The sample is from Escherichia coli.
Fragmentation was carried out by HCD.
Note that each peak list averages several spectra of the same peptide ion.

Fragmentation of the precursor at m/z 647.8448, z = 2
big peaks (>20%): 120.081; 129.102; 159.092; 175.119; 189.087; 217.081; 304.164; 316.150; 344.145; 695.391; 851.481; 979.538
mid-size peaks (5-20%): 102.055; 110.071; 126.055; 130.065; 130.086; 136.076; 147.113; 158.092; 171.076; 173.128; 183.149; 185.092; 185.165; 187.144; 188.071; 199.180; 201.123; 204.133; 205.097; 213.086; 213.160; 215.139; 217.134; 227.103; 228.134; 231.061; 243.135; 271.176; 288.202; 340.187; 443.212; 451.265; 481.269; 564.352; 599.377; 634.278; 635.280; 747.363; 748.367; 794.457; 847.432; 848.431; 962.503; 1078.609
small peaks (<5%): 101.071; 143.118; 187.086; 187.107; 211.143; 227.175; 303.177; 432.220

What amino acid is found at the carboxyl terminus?
R = arginine.

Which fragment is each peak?
217.081: b2
851.481: y7
175.119: y1
979.538: y8
316.150: b3
189.087: a2
695.391: y5
136.076: immonium Y
962.503: y8-NH3
1078.609: y9
102.055: immonium E
451.265: y3
564.352: y4
158.092: y1-NH3
794.457: y6
288.202: y2
271.176: y2-NH3
101.071: immonium Q

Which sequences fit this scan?
SEVQGVMLYLR [99%]

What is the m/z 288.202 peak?
The m/z 288.202 peak is y2, meaning the last 2 residues (LR), charge 1+.